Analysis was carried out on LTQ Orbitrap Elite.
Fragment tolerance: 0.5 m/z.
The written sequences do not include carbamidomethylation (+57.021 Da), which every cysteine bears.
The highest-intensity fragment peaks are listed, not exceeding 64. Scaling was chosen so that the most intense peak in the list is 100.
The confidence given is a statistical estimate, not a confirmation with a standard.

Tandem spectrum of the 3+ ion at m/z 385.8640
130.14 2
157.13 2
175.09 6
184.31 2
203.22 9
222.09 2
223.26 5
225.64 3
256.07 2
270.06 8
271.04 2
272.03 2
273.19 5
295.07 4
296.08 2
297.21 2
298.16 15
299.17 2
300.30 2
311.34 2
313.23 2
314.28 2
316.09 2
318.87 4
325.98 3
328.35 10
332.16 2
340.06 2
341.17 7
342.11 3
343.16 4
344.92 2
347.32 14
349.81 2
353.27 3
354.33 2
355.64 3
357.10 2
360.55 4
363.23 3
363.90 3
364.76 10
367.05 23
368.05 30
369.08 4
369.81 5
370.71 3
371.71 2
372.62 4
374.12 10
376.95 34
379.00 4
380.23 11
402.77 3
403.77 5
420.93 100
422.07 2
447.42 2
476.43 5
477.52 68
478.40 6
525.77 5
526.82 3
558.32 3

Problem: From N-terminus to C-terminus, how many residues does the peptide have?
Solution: The peptide is 10 residues long.

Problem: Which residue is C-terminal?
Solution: R, arginine.

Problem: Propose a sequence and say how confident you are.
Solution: TTLGKELAS(ph)R (0.99)

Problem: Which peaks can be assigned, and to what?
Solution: 328.35 y5++; 420.93 y7++; 477.52 y8++; 203.22 b2; 298.16 b3-H2O; 380.23 p-H2O+++

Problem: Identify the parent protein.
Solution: Adenylate kinase isoenzyme 6 (Ak6, Q8VCP8), residues 17 to 26.

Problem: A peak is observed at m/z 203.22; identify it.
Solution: Assignment for m/z 203.22: b2, i.e. the first 2 residues (TT), charge 1+.

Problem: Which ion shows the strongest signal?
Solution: m/z: 420.93 | Ion: y7++ | Description: the last 7 residues (GKELASR), charge 2+

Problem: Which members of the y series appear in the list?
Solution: y5, y7 and y8.